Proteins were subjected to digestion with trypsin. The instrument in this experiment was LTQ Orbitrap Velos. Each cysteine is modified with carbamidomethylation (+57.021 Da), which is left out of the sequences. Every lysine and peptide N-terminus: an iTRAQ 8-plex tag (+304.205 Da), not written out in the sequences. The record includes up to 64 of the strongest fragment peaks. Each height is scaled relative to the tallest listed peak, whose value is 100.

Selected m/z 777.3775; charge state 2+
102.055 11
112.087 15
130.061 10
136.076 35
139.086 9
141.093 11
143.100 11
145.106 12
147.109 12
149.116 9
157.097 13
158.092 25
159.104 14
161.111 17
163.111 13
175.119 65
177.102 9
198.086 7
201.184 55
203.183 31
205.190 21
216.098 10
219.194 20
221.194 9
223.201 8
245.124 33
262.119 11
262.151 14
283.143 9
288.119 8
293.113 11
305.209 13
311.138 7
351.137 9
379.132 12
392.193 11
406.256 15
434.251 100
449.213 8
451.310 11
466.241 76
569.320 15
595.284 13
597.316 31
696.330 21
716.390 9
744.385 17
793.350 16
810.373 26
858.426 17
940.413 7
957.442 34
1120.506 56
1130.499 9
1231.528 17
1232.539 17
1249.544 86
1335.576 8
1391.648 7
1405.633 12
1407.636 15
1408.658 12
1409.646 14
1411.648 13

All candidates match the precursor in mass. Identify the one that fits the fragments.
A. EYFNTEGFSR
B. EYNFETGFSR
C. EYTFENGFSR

(A)

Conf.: very high
Ions assigned:
mz,ion
102.055,immonium E
112.087,immonium R-NH3
136.076,immonium Y
158.092,y1-NH3
175.119,y1
198.086,internal NT-H2O
216.098,internal NT
245.124,y2-NH3
262.119,internal FN
262.151,y2
283.143,internal YF-CO
288.119,internal TEG
311.138,internal YF
392.193,y3-NH3
406.256,a1
434.251,b1
449.213,y4-NH3
466.241,y4
569.320,a2
595.284,y5
597.316,b2
696.330,y6
716.390,a3
744.385,b3
793.350,y7-NH3
810.373,y7
858.426,b4
940.413,y8-NH3
957.442,y8
1120.506,y9